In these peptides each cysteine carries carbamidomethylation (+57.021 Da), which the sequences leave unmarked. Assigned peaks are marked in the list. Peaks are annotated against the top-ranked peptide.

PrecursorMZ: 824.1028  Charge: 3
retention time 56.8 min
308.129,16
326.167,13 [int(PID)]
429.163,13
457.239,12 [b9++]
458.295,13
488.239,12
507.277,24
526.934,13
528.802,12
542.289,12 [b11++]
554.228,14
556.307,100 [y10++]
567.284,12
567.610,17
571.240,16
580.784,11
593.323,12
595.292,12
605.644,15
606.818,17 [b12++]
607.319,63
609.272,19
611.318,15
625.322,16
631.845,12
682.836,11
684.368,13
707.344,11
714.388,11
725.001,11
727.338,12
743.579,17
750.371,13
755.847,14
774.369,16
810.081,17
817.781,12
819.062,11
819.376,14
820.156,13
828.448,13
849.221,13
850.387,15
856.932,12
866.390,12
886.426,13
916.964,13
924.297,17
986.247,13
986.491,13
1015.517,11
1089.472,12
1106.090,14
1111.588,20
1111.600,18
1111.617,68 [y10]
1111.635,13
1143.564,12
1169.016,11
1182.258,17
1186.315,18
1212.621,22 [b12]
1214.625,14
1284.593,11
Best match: AYLKPGDAPVAEFPIDDVNVLAR
P(correct): 0.60

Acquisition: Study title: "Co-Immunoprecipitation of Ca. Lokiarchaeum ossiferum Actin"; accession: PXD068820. Derived from Candidatus Lokiarchaeum ossiferum. Recorded for this sample: material: formaldehyde-crosslinked cell lysate; treatment: IgG beads (control); extract: immunoprecipitation, on-bead digest. The protease used was trypsin. Note that the instrument was timsTOF HT.